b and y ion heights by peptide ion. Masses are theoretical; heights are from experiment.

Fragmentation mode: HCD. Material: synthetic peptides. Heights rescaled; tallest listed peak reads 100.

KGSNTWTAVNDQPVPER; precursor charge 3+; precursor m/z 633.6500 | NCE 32
ion 175.119: 12.4 (y1)
ion 186.124: 0.9 (b2)
ion 201.111: 1.5 (y3²⁺)
ion 273.156: 0.6 (b3)
ion 299.171: 7.1 (y5²⁺)
ion 304.162: 1.9 (y2)
ion 337.666: 0.9 (b6²⁺)
ion 387.199: 1.1 (b4)
ion 388.190: 1.8 (b7²⁺)
ion 401.214: 44.5 (y3)
ion 423.709: 1.2 (b8²⁺)
ion 473.243: 1.2 (b9²⁺)
ion 488.246: 3.5 (b5)
ion 500.283: 6.5 (y4)
ion 530.265: 0.8 (b10²⁺)
ion 587.778: 2.7 (b11²⁺)
ion 597.336: 100.0 (y5)
ion 613.312: 0.5 (y11²⁺)
ion 651.807: 0.4 (b12²⁺)
ion 674.326: 6.9 (b6)
ion 725.394: 9.4 (y6)
ion 749.868: 0.4 (b14²⁺)
ion 775.373: 9.5 (b7)
ion 840.421: 8.3 (y7)
ion 846.410: 30.0 (b8)
ion 945.479: 14.8 (b9)
ion 954.464: 10.3 (y8)
ion 1053.532: 1.8 (y9)
ion 1059.522: 3.1 (b10)
ion 1174.549: 4.4 (b11)
ion 1225.617: 0.6 (y11)
ion 1302.607: 3.0 (b12)

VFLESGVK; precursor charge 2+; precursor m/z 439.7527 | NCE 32
ion 147.113: 8.8 (y1)
ion 246.181: 4.6 (y2)
ion 247.144: 19.6 (b2)
ion 303.203: 9.2 (y3)
ion 316.684: 0.8 (y6²⁺)
ion 360.228: 0.7 (b3)
ion 390.235: 37.0 (y4)
ion 519.277: 28.0 (y5)
ion 632.361: 100.0 (y6)
ion 779.430: 50.7 (y7)

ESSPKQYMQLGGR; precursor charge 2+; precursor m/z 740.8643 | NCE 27
ion 175.119: 4.0 (y1)
ion 217.082: 0.8 (b2)
ion 232.140: 1.7 (y2)
ion 289.162: 11.7 (y3)
ion 402.246: 6.6 (y4)
ion 529.262: 3.2 (b5)
ion 530.305: 11.2 (y5)
ion 540.785: 5.9 (y9²⁺)
ion 589.311: 100.0 (y10²⁺)
ion 632.827: 41.0 (y11²⁺)
ion 657.320: 8.1 (b6)
ion 661.345: 19.6 (y6)
ion 676.343: 34.5 (y12²⁺)
ion 820.384: 3.3 (b7)
ion 824.408: 37.4 (y7)
ion 951.424: 1.4 (b8)
ion 952.467: 39.7 (y8)
ion 1079.483: 2.5 (b9)
ion 1080.562: 5.8 (y9)
ion 1177.615: 13.5 (y10)
ion 1192.567: 1.6 (b10)
ion 1264.647: 2.8 (y11)

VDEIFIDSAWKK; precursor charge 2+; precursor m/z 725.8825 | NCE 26
ion 147.113: 36.2 (y1)
ion 215.103: 28.2 (b2)
ion 275.208: 10.3 (y2)
ion 344.145: 84.9 (b3)
ion 457.229: 35.1 (b4)
ion 497.771: 12.1 (y8²⁺)
ion 554.313: 18.3 (y9²⁺)
ion 604.298: 21.2 (b5)
ion 618.835: 35.9 (y10²⁺)
ion 619.356: 36.4 (y5)
ion 676.348: 25.6 (y11²⁺)
ion 734.383: 37.3 (y6)
ion 832.409: 21.9 (b7)
ion 847.467: 54.0 (y7)
ion 994.536: 100.0 (y8)
ion 1107.620: 21.4 (y9)

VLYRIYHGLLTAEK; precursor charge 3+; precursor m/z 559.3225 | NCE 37
ion 147.113: 37.3 (y1)
ion 213.160: 9.0 (b2)
ion 266.666: 1.9 (b4²⁺)
ion 276.155: 15.0 (y2)
ion 347.193: 18.3 (y3)
ion 376.223: 0.8 (b3)
ion 404.739: 1.1 (b6²⁺)
ion 434.748: 6.0 (y8²⁺)
ion 448.240: 26.1 (y4)
ion 473.269: 27.2 (b7²⁺)
ion 501.780: 100.0 (b8²⁺)
ion 532.324: 21.1 (b4)
ion 558.322: 36.8 (b9²⁺)
ion 561.324: 14.6 (y5)
ion 572.822: 1.0 (y10²⁺)
ion 614.864: 8.6 (b10²⁺)
ion 645.408: 15.6 (b5)
ion 650.872: 1.0 (y11²⁺)
ion 665.388: 2.0 (b11²⁺)
ion 674.408: 5.5 (y6)
ion 700.906: 1.5 (b12²⁺)
ion 731.430: 21.9 (y7)
ion 732.404: 16.6 (y12²⁺)
ion 788.946: 9.6 (y13²⁺)
ion 808.472: 41.5 (b6)
ion 868.489: 4.8 (y8)
ion 945.531: 7.4 (b7)
ion 1002.552: 6.5 (b8)
ion 1031.552: 1.2 (y9)
ion 1115.636: 3.8 (b9)
ion 1144.636: 0.9 (y10)

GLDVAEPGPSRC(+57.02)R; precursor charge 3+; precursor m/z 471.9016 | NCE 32
ion 171.113: 19.7 (b2)
ion 175.119: 3.9 (y1)
ion 286.140: 24.4 (b3)
ion 335.150: 0.9 (y2)
ion 338.171: 1.5 (y5²⁺)
ion 366.682: 1.5 (y6²⁺)
ion 415.208: 81.5 (y7²⁺)
ion 479.730: 7.4 (y8²⁺)
ion 515.248: 59.8 (y9²⁺)
ion 564.783: 51.6 (y10²⁺)
ion 622.296: 100.0 (y11²⁺)
ion 675.336: 0.7 (y5)
ion 829.410: 7.0 (y7)

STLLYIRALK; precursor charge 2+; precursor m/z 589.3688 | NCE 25
ion 147.113: 24.7 (y1)
ion 189.087: 19.8 (b2)
ion 260.197: 5.1 (y2)
ion 302.171: 45.6 (b3)
ion 331.234: 4.8 (y3)
ion 382.245: 2.5 (y6²⁺)
ion 415.255: 24.3 (b4)
ion 424.255: 3.9 (b7²⁺)
ion 438.787: 20.8 (y7²⁺)
ion 459.774: 9.1 (b8²⁺)
ion 487.335: 16.8 (y4)
ion 495.329: 77.7 (y8²⁺)
ion 516.316: 1.9 (b9²⁺)
ion 545.853: 12.1 (y9²⁺)
ion 578.318: 8.2 (b5)
ion 600.419: 44.8 (y5)
ion 691.403: 2.7 (b6)
ion 763.482: 100.0 (y6)
ion 847.504: 5.5 (b7)
ion 876.567: 59.0 (y7)
ion 918.541: 15.1 (b8)
ion 989.651: 25.1 (y8)
ion 1031.625: 31.4 (b9)